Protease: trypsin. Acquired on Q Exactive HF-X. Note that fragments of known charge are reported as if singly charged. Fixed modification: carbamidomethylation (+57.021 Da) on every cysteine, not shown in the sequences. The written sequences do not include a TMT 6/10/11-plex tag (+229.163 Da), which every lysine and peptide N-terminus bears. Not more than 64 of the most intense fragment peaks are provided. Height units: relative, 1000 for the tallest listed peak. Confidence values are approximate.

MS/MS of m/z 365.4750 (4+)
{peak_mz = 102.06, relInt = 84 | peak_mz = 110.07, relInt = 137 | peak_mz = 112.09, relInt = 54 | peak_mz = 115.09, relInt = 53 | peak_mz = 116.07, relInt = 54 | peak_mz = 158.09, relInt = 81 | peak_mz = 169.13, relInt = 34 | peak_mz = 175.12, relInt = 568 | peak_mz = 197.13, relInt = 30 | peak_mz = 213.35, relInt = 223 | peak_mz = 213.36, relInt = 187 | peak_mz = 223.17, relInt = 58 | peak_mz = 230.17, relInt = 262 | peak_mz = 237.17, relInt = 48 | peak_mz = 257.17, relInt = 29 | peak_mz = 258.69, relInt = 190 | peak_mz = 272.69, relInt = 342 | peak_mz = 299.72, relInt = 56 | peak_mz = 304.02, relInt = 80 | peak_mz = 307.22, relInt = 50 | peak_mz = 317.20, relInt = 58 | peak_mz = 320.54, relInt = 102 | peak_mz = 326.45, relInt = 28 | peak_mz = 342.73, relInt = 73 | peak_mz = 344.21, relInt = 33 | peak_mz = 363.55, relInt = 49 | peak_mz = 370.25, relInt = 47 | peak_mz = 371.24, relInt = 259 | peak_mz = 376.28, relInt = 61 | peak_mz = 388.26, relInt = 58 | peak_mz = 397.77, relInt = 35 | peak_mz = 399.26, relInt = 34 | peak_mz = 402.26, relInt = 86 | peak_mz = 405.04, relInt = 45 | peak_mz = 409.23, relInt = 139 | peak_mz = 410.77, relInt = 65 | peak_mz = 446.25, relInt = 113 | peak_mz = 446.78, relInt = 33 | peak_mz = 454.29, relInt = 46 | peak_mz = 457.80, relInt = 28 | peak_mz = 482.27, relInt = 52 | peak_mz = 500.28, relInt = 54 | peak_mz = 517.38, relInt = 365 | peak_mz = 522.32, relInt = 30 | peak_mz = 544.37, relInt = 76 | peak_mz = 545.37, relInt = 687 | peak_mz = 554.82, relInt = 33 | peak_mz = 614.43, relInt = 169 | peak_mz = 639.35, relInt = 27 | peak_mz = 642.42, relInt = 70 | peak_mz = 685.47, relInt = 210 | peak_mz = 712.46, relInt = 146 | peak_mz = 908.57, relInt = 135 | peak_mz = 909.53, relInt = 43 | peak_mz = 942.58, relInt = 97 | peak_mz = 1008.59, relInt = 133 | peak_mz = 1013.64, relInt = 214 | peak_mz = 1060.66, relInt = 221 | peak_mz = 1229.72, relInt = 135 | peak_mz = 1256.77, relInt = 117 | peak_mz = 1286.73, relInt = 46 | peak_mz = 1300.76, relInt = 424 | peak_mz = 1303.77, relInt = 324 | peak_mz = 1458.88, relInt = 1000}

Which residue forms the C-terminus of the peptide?
Arginine, R.

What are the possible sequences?
1. SEKREPVR 99%

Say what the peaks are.
imm. E: 102.06
imm. R-NH3: 112.09
y1-NH3: 158.09
y1: 175.12
intact tag: 230.17
b1: 317.20
b4+++: 320.54
b5+++: 363.55
y3: 371.24
b3++: 402.26
b2: 446.25
y4-H2O: 482.27
y4: 500.28
y5-NH3: 639.35
b4-NH3: 942.58
y6: 1013.64
precursor: 1458.88

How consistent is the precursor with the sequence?
Calc. m/z 365.4753, error -0.8 ppm.

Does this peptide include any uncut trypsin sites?
n = 2; after K3 and R4.

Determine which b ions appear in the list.
b1, b2, b3, b4 and b5.